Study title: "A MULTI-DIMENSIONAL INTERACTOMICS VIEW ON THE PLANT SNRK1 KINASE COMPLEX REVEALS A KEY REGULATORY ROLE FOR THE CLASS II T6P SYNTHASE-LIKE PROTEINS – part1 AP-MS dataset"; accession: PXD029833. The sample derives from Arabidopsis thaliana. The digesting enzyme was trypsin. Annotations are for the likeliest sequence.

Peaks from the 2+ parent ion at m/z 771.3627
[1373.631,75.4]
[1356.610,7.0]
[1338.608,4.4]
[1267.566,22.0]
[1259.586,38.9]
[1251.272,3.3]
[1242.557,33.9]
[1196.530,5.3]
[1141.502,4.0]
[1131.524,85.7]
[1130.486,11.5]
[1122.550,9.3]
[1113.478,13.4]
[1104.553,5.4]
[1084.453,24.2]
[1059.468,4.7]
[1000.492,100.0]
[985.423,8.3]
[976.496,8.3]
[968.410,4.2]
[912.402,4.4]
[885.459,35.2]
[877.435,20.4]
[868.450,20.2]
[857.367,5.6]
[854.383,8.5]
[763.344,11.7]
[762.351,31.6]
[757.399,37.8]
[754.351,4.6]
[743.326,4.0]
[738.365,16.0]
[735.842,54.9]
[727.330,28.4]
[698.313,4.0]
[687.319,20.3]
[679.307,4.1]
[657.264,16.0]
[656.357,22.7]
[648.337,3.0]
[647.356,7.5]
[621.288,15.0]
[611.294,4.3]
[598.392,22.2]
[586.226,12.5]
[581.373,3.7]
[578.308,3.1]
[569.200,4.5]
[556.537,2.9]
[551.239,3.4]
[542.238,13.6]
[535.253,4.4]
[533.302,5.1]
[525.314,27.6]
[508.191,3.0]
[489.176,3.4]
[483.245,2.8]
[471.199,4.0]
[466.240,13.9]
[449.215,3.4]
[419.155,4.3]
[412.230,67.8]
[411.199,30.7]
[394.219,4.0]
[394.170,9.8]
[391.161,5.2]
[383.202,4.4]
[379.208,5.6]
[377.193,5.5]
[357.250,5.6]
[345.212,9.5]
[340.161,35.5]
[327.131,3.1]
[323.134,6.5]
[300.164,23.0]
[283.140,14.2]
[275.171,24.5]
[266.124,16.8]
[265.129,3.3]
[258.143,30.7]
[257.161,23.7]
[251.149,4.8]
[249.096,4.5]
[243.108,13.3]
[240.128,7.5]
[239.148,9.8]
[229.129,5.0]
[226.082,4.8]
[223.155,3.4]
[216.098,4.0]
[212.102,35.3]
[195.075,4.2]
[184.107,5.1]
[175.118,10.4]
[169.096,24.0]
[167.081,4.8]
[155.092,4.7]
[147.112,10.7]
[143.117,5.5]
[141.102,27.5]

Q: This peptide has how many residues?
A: Number of residues: 13.

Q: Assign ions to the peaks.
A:
- y1, 147.11
- y2, 275.17
- y3, 412.23
- y4, 525.31
- y5, 656.36
- y6, 757.40
- y6++, 379.21
- y7, 885.46
- y8, 1000.49
- y9, 1131.52
- y10, 1259.59
- y11, 1373.63
- y11++, 687.32
- y12++, 735.84
- b2, 169.10
- b3, 283.14
- b4, 411.20
- b5, 542.24
- b6, 657.26
- b10, 1130.49
- b11, 1267.57
- b12++, 698.31
- y2-H2O, 257.16
- y2-NH3, 258.14
- y3-H2O, 394.22
- y10-NH3, 1242.56
- y10-H2O++, 621.29
- y11-NH3, 1356.61
- y12-NH3++, 727.33
- b3-H2O, 265.13
- b4-NH3, 394.17
- b10-NH3, 1113.48
- a2, 141.10
- a4, 383.20
- parent-H2O++, 762.35
- internal-PN-CO, 184.11
- internal-PN, 212.10
- internal-LH-CO, 223.16
- internal-NQ, 243.11
- internal-LH, 251.15
- internal-HQ, 266.12
- internal-PNQ, 340.16
- internal-PNQM, 471.20
- internal-NQMD, 489.18
- internal-PNQMD, 586.23

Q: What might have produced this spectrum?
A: APNQMDQTMLHQK, 0.99

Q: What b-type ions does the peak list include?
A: b2, b3, b4, b5, b6, b10, b11 and b12.

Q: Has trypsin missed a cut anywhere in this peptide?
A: No.